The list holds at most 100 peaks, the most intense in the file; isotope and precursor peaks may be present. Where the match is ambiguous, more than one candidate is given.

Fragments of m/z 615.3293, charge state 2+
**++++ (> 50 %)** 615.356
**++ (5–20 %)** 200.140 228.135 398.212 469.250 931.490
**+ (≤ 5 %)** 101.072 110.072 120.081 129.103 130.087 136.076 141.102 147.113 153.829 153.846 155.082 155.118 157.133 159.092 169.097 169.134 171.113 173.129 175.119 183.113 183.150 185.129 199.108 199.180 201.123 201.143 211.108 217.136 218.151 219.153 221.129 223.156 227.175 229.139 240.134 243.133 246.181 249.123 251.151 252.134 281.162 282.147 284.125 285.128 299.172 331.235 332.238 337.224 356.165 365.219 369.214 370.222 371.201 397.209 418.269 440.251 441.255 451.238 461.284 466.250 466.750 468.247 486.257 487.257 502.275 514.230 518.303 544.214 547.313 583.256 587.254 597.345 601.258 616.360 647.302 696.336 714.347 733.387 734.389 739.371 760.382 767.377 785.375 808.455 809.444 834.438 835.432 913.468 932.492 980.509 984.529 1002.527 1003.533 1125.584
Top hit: NLAPTWESLAK
P(correct): 0.99
Alternative assignments: none in contention
PTMs: none | Calculated mass: 1228.6452 Da | Explained intensity: 27% | Backbone bonds with an ion: 9 of 10 | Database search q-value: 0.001 | Protein's organism: Gallus gallus | Measured neutral mass: 1228.644 Da
Ion assignments: y1+ (147.11), y2+ (218.15), y3+ (331.24), y4+ (418.27), y5+ (547.31), y6+ (733.39), y7+ (834.44), y8+ (931.49), y8++ (466.25), y9+ (1002.53), b2+ (228.14), b3+ (299.17), y1-H2O+ (129.10), y1-NH3+ (130.09), y2-NH3+ (201.12), b2-NH3+ (211.11), b3-H2O+ (281.16), b3-NH3+ (282.15), a2+ (200.14), int. PTWE (514.23), int. PTWESL (714.35), imm. W (159.09), a2+ isotope (201.14), b2+ isotope (229.14), y8++ isotope (466.75), y6+ isotope (734.39), y8+ isotope (932.49), y9+ isotope (1003.53)

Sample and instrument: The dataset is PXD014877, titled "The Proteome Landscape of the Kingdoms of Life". Conditions of this sample: organism: Gallus gallus; fraction: high-pH fraction 7. The protease used was trypsin. Mass spectrometer: Q Exactive. Fragmentation method: HCD.